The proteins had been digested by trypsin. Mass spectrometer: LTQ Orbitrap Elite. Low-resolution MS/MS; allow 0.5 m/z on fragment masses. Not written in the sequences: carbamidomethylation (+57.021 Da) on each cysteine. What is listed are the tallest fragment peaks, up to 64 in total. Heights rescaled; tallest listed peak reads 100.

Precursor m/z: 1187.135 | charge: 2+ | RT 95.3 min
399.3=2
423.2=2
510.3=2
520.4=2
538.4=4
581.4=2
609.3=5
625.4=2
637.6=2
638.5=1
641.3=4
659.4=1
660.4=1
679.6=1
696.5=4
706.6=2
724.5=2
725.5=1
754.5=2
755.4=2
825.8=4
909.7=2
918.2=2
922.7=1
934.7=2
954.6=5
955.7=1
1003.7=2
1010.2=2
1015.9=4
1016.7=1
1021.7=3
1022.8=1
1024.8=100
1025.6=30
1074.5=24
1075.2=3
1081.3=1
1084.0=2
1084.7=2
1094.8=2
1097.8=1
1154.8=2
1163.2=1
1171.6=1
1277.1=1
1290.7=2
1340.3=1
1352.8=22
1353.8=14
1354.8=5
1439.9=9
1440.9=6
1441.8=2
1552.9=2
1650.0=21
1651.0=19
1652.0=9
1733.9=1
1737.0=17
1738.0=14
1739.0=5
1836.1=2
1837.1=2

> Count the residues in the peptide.
The peptide has 22 residues.

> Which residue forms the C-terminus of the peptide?
K, that is, lysine.

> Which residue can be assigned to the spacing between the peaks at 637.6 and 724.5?
With a residue mass of 87.0, serine (S) matches the gap of 86.9.

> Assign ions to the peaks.
y19++ 1024.8 | y20++ 1074.5 | y12 1352.8 | y15 1650.0 | y15 isotope 1651.0 | y16 1737.0 | y16 isotope 1738.0 | y12 isotope 1353.8 | y13 1439.9 | y13 isotope 1440.9 | y8 954.6 | y5 641.3 | b5 538.4 | a7 696.5 | y15++ 825.8 | b10 1021.7 | y10 1154.8 | b7 724.5 | b6 637.6 | b10-H2O 1003.7 | y17 1836.1 | y6 754.5 | y17 isotope 1837.1 | y8 isotope 955.7 | b10 isotope 1022.8 | b7 isotope 725.5

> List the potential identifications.
LLVPDVSPLSPTAESLLSMFEK
Confidence: secure

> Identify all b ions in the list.
b5, b6, b7 and b10.

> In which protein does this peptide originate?
Uncharacterized protein (Tb11.47.0024, Q387C7), residues 148 to 169.

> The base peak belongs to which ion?
mz=1024.8; ion=y19++; description=the last 19 residues (PDVSPLSPTAESLLSMFEK), charge 2+